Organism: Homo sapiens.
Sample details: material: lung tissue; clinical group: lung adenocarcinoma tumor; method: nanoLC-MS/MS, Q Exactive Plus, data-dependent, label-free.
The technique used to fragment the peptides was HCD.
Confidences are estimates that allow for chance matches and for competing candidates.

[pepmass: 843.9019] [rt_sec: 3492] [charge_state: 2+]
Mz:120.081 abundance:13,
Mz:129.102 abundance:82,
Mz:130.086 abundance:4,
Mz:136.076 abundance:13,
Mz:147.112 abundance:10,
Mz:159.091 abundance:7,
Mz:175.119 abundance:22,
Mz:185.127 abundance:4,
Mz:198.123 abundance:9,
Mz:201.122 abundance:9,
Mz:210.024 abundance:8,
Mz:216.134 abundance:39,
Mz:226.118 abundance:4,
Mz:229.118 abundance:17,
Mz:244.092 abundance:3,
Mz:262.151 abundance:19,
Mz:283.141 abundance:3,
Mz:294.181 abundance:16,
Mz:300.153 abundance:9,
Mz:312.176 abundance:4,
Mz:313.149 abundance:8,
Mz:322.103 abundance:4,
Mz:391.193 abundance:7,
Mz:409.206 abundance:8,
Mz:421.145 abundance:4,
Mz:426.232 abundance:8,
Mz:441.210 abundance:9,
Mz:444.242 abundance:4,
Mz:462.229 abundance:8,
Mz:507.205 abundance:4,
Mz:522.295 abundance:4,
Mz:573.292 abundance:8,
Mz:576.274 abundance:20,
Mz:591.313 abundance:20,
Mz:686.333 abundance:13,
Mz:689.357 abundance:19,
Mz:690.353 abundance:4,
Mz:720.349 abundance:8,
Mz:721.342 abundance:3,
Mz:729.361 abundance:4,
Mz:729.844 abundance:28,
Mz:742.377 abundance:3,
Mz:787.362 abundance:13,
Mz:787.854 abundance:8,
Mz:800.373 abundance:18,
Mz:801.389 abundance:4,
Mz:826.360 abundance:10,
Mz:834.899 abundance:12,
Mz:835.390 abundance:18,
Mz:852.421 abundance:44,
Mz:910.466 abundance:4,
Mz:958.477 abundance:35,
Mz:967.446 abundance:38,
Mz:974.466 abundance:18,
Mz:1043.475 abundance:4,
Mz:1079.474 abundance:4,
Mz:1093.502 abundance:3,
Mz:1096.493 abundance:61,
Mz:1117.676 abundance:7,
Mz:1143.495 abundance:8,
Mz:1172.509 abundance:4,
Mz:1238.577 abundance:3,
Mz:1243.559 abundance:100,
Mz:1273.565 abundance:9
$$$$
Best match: IDSKFEDYLNAESR
Match probability: 99%
Mods: none | Calculated monoisotopic mass: 1685.7897 Da | From protein: Septin-7 (SEPTIN7, Q16181) | Residues: 134-147 | Taxon: Homo sapiens | Neutral mass: 1685.789 Da
Annotation:
120.08,immonium F
136.08,immonium Y
175.12,y1
198.12,int SK-H2O
201.12,a2
216.13,int SK
229.12,b2
262.15,y2
391.19,y3
426.23,b4-H2O
444.24,b4
462.23,y4
576.27,y5
591.31,b5
686.33,y11 2+
689.36,y6
720.35,b6
729.84,y12 2+
787.36,y13 2+
834.90,precursor-H2O 2+
835.39,b7
852.42,y7
967.45,y8
1096.49,y9
1243.56,y10